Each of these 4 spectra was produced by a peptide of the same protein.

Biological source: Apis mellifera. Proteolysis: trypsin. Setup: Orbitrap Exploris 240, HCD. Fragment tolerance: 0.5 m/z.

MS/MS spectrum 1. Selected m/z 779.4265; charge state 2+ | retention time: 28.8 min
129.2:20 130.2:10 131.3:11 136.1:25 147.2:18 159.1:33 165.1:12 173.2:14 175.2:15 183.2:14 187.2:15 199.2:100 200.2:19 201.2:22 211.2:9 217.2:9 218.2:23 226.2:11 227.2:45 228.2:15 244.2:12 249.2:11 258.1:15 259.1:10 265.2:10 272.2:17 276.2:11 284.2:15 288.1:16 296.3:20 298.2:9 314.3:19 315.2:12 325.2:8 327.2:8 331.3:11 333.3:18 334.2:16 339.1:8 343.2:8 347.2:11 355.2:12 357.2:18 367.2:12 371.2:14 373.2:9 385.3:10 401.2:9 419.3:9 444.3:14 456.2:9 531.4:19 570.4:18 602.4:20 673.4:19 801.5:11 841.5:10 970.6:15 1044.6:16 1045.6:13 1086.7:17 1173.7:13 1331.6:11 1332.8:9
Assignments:
129.2,y1-H2O
147.2,y1
199.2,a2
201.2,y2-NH3
218.2,y2
227.2,b2
296.3,b3-H2O
314.3,b3
331.3,y3
357.2,a4
367.2,b4-H2O
385.3,b4
444.3,y4
531.4,y5
602.4,y6
673.4,y7
801.5,y8
970.6,y10-NH3
1044.6,y11
1045.6,y11 isotope
1173.7,y12
1331.6,y14
1332.8,y14 isotope
Candidate: IISAEGDAQAASLIAK (prob. 99%)

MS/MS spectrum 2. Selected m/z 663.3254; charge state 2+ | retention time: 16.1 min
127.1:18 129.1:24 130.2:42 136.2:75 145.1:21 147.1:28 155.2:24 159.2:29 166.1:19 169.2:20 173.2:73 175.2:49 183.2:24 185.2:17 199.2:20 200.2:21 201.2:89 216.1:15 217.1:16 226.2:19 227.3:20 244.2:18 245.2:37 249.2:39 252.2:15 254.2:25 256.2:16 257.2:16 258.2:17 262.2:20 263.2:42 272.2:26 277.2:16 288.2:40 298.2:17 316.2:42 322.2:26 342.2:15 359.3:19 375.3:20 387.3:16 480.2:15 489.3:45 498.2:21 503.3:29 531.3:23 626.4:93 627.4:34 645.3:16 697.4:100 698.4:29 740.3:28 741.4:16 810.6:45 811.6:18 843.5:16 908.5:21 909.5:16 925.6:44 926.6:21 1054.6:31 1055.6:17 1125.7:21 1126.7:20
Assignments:
173.2,a2
175.2,y1
183.2,b2-H2O
201.2,b2
244.2,a3 or y2-H2O
245.2,y2-NH3
254.2,b3-H2O
262.2,y2
272.2,b3
375.3,y3
489.3,y4
498.2,b5-H2O
626.4,y5
627.4,y5 isotope
697.4,y6
698.4,y6 isotope
810.6,y7
811.6,y7 isotope
908.5,y8-NH3
925.6,y8
926.6,y8 isotope
1054.6,y9
1055.6,y9 isotope
1125.7,y10
Candidate: EAAEDIAHNLSR (prob. 99%)

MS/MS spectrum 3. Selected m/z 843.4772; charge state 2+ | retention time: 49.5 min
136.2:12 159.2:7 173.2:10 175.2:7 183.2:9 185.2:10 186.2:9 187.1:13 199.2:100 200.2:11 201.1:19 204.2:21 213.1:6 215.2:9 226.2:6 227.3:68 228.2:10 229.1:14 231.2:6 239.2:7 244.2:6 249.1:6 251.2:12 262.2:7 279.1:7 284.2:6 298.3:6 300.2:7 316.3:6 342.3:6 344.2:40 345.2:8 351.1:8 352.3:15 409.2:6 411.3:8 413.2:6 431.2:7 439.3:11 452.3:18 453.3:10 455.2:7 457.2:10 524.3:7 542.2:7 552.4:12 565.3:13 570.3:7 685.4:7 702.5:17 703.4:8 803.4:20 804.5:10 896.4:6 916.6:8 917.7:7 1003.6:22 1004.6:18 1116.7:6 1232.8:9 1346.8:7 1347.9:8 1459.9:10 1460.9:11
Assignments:
187.1,y2-NH3
199.2,a2
204.2,y2
227.3,b2
452.3,y4
455.2,b4
542.2,a5
552.4,b5-H2O
565.3,y5
570.3,b5
685.4,y6-NH3
702.5,y6
703.4,y6 isotope
803.4,y7
804.5,y7 isotope
916.6,y8
1003.6,y9
1004.6,y9 isotope
1116.7,y10
1346.8,y12
1347.9,y12 isotope
1459.9,y13
1460.9,y13 isotope
Candidate: LILDDISITHLTFGK (prob. 99%)

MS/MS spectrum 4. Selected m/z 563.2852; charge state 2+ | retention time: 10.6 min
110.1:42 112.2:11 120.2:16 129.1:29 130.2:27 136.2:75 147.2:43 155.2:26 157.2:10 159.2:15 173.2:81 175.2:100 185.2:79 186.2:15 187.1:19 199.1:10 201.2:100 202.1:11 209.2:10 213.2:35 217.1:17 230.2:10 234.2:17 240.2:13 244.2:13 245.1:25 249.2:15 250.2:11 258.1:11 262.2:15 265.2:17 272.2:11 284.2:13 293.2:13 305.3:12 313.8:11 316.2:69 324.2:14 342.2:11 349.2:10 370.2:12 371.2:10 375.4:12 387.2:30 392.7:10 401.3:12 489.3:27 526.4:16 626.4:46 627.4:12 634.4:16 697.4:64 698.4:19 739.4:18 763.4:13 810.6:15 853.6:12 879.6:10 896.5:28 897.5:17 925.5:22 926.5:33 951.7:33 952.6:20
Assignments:
110.1,imm H
157.2,y1-H2O
173.2,a2
175.2,y1
201.2,b2
244.2,y2-H2O
245.1,y2-NH3
262.2,y2
313.8,y5^2+
316.2,b3
349.2,y6^2+
375.4,y3
401.3,a4
489.3,y4
626.4,y5
627.4,y5 isotope
697.4,y6
698.4,y6 isotope
810.6,y7
925.5,y8
Candidate: AEDIAHNLSR (prob. 99%)

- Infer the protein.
  Prohibitin (408412, A0A7M7GMA7).

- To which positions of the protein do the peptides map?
  LILDDISITHLTFGK (162-176), IISAEGDAQAASLIAK (210-225), EAAEDIAHNLSR (241-252), AEDIAHNLSR (243-252).

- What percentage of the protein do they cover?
  43 of 271 residues, which is 16%.